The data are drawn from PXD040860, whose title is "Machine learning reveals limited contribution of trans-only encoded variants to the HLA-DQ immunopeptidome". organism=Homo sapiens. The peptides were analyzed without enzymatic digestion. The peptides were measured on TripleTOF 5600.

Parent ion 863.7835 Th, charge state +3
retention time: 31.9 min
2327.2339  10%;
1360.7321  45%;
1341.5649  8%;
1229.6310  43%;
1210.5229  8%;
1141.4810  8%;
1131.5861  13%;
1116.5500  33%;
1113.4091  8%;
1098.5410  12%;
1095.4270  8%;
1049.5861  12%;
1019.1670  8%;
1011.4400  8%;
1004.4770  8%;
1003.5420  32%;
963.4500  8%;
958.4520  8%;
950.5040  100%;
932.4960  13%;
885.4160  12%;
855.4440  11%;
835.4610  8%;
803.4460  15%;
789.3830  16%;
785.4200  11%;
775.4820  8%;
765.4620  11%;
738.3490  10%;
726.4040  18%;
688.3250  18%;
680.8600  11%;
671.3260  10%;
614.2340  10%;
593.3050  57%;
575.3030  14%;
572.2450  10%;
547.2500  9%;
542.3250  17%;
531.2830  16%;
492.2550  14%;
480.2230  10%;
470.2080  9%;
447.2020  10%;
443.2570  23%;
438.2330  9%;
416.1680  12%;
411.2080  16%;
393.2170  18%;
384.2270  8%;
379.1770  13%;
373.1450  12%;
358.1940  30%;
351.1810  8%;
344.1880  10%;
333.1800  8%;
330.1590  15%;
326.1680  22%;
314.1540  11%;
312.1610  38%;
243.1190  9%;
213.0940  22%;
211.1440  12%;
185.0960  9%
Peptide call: ITEVVTTEENIPDVVPGSHLTPIE
Chance of being right: 0.90
Chemical formula: C114H185N27O41
Calculated mass: 2588.3221 Da
Error: +2.5 ppm
Matched intensity: 45%
Cleavages seen: 8 of 23
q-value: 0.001
Protein: Interferon gamma receptor 1 (IFNGR1, P15260)
Residues: 352-375
Organism: Homo sapiens
Order not shown by the fragments: I1-E3, T6-N10, P12-V14, P16-T21, P22-E24
Peak annotations: 312.1610 internal PDV | 326.1680 b3-H2O+ | 344.1880 b3+ | 358.1940 y3+ | 379.1770 internal PGSH | 443.2570 b4+ | 542.3250 b5+ | 680.8600 y13++ | 726.4040 b7-H2O+ | 785.4200 y15-H2O++ | 855.4440 b8-H2O+ | 932.4960 y9-H2O+ | 950.5040 y9+ | 1049.5861 y10+ | 1098.5410 b10-H2O+ | 1116.5500 b10+ | 1229.6310 b11+ | 1360.7321 y13+